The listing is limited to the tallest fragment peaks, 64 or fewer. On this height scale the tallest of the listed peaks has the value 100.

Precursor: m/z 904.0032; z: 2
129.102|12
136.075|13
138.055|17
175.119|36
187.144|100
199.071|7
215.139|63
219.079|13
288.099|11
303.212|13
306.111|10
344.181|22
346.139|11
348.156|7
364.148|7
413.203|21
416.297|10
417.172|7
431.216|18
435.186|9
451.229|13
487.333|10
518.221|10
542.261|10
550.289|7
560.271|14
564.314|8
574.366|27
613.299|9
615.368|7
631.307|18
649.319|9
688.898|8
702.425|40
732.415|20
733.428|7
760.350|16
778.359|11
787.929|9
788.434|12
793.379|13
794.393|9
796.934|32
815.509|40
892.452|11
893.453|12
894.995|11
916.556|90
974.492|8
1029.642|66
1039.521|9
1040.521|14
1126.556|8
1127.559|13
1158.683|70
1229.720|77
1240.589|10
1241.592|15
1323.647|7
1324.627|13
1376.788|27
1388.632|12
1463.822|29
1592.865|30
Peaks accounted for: y1 175.119, y2 303.212, y3 416.297, y4 487.333, y5 574.366, y6 702.425, y7 815.509, y8 916.556, y9 1029.642, y10 1158.683, y11 1229.720, y11²⁺ 615.368, y12 1376.788, y12²⁺ 688.898, y13 1463.822, y13²⁺ 732.415, y14 1592.865, y14²⁺ 796.934, b2 215.139, b3 344.181, b4 431.216, b6 649.319, b7 778.359, y14-H2O²⁺ 787.929, b4-H2O 413.203, b5-H2O 560.271, b6-H2O 631.307, b7-H2O 760.350, a2 187.144, precursor-H2O²⁺ 894.995, ESF-H2O internal 346.139, FAE internal 348.156, ESF internal 364.148, ESFA internal 435.186, y14-H2O²⁺ isotope 788.434
Interpretation: TIESFAELTLQSAIKR
Estimated probability: 0.99
Modifications: none
Chemical formula: C80H135N21O26
Calculated mass: 1805.9887 Da
Backbone bonds with an ion: 14 of 15
Taxon: Nasonia vitripennis
Order not shown by the fragments: T1-I2
Probable second peptide in the scan: AM(+15.99)SIM(+15.99)NSFVNDIFER (2+), giving b2 219.079, b3 306.111, y3 451.229, y4 564.314, y6 793.379, y7 892.452, y8 1039.521, y9 1126.556, y10 1240.589

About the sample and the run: The sample derives from Nasonia vitripennis. Digestion of the proteins employed trypsin. Run on Q Exactive HF.